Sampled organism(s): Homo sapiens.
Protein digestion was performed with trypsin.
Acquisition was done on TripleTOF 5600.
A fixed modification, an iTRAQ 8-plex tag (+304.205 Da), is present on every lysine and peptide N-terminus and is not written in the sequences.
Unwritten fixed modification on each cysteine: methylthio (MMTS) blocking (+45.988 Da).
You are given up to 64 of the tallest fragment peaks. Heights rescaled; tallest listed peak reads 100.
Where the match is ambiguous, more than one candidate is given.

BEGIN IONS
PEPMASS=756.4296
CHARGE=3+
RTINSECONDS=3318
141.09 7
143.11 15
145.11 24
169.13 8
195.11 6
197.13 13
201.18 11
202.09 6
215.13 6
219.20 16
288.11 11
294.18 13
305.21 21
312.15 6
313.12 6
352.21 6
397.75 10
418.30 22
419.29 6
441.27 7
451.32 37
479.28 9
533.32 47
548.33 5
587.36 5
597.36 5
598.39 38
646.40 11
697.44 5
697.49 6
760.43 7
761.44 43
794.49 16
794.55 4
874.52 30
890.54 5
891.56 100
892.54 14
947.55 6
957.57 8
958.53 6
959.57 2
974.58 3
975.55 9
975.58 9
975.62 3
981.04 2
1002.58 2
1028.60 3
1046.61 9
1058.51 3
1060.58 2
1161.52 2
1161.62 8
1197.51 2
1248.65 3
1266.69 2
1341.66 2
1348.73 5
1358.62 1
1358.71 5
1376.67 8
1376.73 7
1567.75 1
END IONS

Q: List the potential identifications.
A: LDLDLTADSQPPVFK
Reliability: 99%
Close rivals: none found

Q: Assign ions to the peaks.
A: y1+ at 451.32 | y2+ at 598.39 | y4+ at 794.49 | y4++ at 397.75 | y5+ at 891.56 | b1+ at 418.30 | b2+ at 533.32 | b3+ at 646.40 | b4+ at 761.44 | b5+ at 874.52 | b6+ at 975.58 | b7+ at 1046.61 | b8+ at 1161.62 | b9+ at 1248.65 | b10+ at 1376.73 | y6-NH3+ at 1002.58 | b6-H2O+ at 957.57 | b7-H2O+ at 1028.60 | b10-H2O+ at 1358.71 | a10+ at 1348.73 | internal PV-CO at 169.13 | internal PP at 195.11 | internal PV at 197.13 | tag ion at 305.21